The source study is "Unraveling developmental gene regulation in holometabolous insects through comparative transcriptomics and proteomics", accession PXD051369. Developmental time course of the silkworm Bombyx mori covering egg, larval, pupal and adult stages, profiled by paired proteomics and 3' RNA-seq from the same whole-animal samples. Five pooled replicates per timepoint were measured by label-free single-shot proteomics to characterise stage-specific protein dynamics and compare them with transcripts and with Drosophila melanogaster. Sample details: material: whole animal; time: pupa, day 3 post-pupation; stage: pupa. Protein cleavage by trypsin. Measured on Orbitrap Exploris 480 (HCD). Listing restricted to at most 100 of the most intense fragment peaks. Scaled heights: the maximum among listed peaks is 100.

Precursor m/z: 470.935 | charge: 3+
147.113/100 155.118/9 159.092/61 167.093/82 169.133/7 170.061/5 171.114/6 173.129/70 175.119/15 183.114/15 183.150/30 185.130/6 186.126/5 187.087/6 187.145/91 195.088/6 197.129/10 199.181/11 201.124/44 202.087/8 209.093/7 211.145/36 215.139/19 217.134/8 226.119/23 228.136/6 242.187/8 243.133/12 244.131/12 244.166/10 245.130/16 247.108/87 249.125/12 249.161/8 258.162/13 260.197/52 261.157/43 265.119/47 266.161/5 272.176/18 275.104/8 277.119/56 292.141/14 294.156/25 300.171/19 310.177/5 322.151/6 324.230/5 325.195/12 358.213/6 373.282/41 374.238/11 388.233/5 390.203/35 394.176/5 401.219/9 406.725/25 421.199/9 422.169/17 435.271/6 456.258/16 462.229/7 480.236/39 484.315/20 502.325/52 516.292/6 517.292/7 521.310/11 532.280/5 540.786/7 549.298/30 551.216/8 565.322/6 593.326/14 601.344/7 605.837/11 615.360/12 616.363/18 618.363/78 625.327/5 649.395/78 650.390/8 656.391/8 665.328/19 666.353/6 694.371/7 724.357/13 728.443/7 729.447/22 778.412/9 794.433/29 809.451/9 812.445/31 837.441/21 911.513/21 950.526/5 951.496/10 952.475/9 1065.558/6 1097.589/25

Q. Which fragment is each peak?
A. 147.11 = y1, 159.09 = immonium W, 173.13 = a2, 183.11 = b2-H2O, 201.12 = b2, 244.13 = y2-NH3, 261.16 = y2, 358.21 = int PFI, 374.24 = y3, 401.22 = int TIW, 406.73 = y6 2+, 456.26 = y7 2+, 480.24 = int WVH(+57.02), 521.31 = y4, 540.79 = y8-NH3 2+, 549.30 = y8 2+, 605.84 = y9 2+, 618.36 = y5, 812.45 = y6, 911.51 = y7, 1097.59 = y8

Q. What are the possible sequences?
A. VTIWVH(+57.02)PFINK (90%)